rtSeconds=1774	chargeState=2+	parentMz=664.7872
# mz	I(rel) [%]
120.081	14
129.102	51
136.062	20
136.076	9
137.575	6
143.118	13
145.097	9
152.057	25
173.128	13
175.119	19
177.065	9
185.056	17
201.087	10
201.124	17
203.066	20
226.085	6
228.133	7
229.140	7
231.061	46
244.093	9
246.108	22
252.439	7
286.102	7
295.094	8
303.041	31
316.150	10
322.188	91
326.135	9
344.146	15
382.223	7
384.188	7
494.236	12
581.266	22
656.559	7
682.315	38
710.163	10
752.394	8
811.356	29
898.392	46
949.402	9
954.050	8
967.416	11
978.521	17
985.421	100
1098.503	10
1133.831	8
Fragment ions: y1 175.119 | y2 322.188 | y4 494.236 | y5 581.266 | y6 682.315 | y7 811.356 | y8 898.392 | y9 985.421 | y10 1098.503 | b2 231.061 | b3 344.146 | y9-H2O 967.416 | b3-H2O 326.135 | a2 203.066 | a3 316.150 | internal IS-CO 173.128 | internal IS 201.124 | internal TSG 246.108 | imm F 120.081
Leading candidate: DDISSETSGDFR
How sure: 99%
Competing matches: none
Mods: none
Calculated monoisotopic mass: 1327.5528 Da
Mass error: +5.3 ppm
Explained intensity: 62%
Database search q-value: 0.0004
Organism: Homo sapiens
Measured neutral mass: 1327.560 Da
Residues whose order the peaks leave open: G9-D10

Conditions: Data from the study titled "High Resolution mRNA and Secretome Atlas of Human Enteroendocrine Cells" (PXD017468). The origin of the sample is Homo sapiens. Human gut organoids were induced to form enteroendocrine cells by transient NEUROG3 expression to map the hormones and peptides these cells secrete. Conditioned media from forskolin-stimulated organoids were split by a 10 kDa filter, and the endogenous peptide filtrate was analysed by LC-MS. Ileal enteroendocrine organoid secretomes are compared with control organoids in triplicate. Experimental condition: material: organoid conditioned medium; treatment: forskolin; dose: 10 µM; time: 24 h secretion after 5 days differentiation; extract: 10 kDa filtrate, endogenous peptides. Proteolytic enzyme: trypsin. Mass spectrometer Q Exactive HF, fragmentation HCD.